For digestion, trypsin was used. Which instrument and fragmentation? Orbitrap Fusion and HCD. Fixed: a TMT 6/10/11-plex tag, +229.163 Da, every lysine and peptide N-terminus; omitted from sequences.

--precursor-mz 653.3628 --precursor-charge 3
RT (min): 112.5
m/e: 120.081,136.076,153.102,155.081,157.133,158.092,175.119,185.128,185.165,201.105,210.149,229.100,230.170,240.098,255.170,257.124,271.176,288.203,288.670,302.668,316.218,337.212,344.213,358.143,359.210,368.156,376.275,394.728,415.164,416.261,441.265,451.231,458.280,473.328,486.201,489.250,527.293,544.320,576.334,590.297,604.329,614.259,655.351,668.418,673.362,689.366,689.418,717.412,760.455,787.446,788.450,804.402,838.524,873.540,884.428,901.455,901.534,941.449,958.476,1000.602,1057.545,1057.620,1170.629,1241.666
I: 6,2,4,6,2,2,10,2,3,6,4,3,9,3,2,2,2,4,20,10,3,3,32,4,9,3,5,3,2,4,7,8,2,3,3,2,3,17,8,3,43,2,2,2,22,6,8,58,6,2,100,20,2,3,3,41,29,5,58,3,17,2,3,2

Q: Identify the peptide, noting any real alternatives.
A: NPYLALVGPMEQQLR
Posterior probability: 99%
Alternative assignments: -

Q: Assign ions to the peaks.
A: Imm-Y at 136.076; internal GP at 155.081; internal LA-CO at 157.133; y1-NH3 at 158.092; y1 at 175.119; internal LA at 185.128; internal PM-CO at 201.105; internal PM at 229.100; intact tag at 230.170; internal QQ at 257.124; y2-NH3 at 271.176; y2 at 288.203; a1 at 316.218; b1 at 344.213; internal PME at 358.143; internal GPME at 415.164; y3 at 416.261; b2 at 441.265; y7(2+) at 451.231; internal PMEQ at 486.201; y4-NH3 at 527.293; y4 at 544.320; a3 at 576.334; b3 at 604.329; internal PMEQQ at 614.259; y5-H2O at 655.351; y5 at 673.362; a4 at 689.418; b4 at 717.412; a5 at 760.455; b5 at 788.450; y6 at 804.402; a6 at 873.540; y7-NH3 at 884.428; y7 at 901.455; b6 at 901.534; y8-NH3 at 941.449; y8 at 958.476; b7 at 1000.602; y9 at 1057.545; b8 at 1057.620; y10 at 1170.629; y11 at 1241.666

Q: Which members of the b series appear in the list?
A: b1, b2, b3, b4, b5, b6, b7 and b8.

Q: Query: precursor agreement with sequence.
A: The mass error is +0.4 ppm, as the calculated m/z is 653.3625.